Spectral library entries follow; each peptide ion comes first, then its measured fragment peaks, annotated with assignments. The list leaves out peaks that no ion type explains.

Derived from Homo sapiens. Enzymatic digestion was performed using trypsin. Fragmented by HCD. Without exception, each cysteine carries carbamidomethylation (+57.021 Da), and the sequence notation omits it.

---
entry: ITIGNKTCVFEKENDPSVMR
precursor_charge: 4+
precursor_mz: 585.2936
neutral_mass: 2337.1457
Mz: [120.081,175.119,187.144,215.139,295.160,300.167,306.159,310.212,361.154,405.230,487.215,492.260,538.264,589.312,676.320,676.820,704.341,818.382,856.392,947.424,1005.972,1075.520,1187.543,1204.564,1351.629,1352.634]
relInt: [15,13,100,37,7,3,5,3,3,3,4,7,7,99,6,7,8,17,8,19,5,8,1,5,4,5]
label: ["imm F","y1","a2","b2","y5^2","internal-GNK","y2","b3-H2O","internal-TCV","y3","internal-KEND","y4","y9^2","y5","y11^2","y11^2+i","y6","y7","y14^2","y8","y17^2","y9","y10-NH3","y10","y11","y11+i"]
Chance of being right: 99%

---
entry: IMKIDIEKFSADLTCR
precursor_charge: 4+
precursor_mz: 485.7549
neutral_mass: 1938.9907
Mz: [120.081,175.119,201.123,217.137,229.118,245.131,260.143,318.123,335.149,342.202,373.227,436.197,488.254,531.270,549.279,601.338,664.307,696.365,727.850,735.344,775.385,784.392,804.365,822.376,843.466,848.440,848.945,951.435,969.445,1079.531,1097.538,1226.581]
relInt: [45,29,19,30,10,8,16,8,48,4,10,100,5,5,35,10,19,9,6,9,5,11,7,21,3,3,3,5,19,2,5,4]
label: ["imm F","y1","internal-ID-CO","a2","internal-ID","b2","internal-MK","y2-NH3","y2","internal-IDI","b3","y3","internal-MKID","y4-H2O","y4","b5","y5","b12^2","y12^2","y6","y13-H2O^2","y13^2","y7-H2O","y7","b7","y14^2","y14^2+i","y8-H2O","y8","y9-H2O","y9","y10"]
Chance of being right: 99%

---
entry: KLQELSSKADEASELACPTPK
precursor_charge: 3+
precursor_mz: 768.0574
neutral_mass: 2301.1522
Mz: [129.102,133.043,147.113,216.134,217.082,226.155,242.186,244.165,258.108,316.114,345.214,352.234,359.138,370.245,371.192,424.255,442.266,484.281,493.287,499.287,550.800,584.286,584.374,585.265,602.295,612.371,650.841,673.333,699.403,758.876,762.387,786.420,815.418,850.939,902.443,915.454,966.963,967.461,1002.491,1073.529,1100.594,1184.554,1202.572,1229.635,1299.583,1317.598,1388.636,1516.743,1603.767,1629.830,1690.798,1700.863]
relInt: [100,7,7,6,5,10,11,63,6,7,3,5,7,9,10,13,22,9,7,7,19,2,4,3,22,16,7,33,11,14,20,36,7,7,7,20,7,11,50,27,4,3,13,3,1,14,15,3,2,1,2,2]
label: ["y1-H2O","imm C(cam)","y1","internal-SK","internal-SE","y2-H2O","b2","y2","internal-QE","internal-ADE","y3","b3-H2O","internal-CPT","b3","internal-LQE","y4-H2O","y4","b9-H2O^2","b9^2","b4","b10^2","y5-H2O","a5","y5-NH3","y5","b5","b12^2","y6","b6","b14^2","precursor-NH3^3","y7","b15^2","b16^2","y17^2","y8","y18^2","y18^2+i","y9","y10","b10","y11-H2O","y11","b11","y12-H2O","y12","y13","b14","y15","b15","y16","b16"]
Chance of being right: 99%

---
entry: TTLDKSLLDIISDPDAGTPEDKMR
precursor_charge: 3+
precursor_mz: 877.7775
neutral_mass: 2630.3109
Mz: [175.119,185.092,201.123,203.102,213.087,284.124,306.160,328.113,341.145,342.202,388.192,431.214,434.254,442.192,485.267,494.272,502.745,549.283,550.812,559.310,599.780,608.785,646.341,666.298,709.813,759.424,775.376,872.513,933.445,969.526,986.474,987.536,1004.483,1037.012,1082.609,1100.619,1119.509,1158.570,1198.552,1213.701,1216.562,1331.588,1400.610,1415.764,1418.622,1531.706]
relInt: [18,14,13,19,22,12,4,5,4,6,18,6,17,6,4,17,16,6,8,5,17,82,7,8,9,9,72,14,41,9,4,63,35,6,9,47,21,6,7,12,100,15,4,19,36,8]
label: ["y1","b2-H2O","internal-SL","b2","internal-DP","internal-PDA","y2","internal-DPD","internal-PDAG","internal-LLD","y6^2","b4","y3","internal-PDAGT","b9-H2O^2","b9^2","y9^2","y4","b10^2","b5","y11-H2O^2","y11^2","b6","y12^2","y13^2","b7","y6","b8","y8","b9-H2O","y9-H2O","b9","y9","y19^2","b10-H2O","b10","y10","y21^2","y11-H2O","b11","y11","y12","y13-H2O","b13","y13","y14"]
Chance of being right: 99%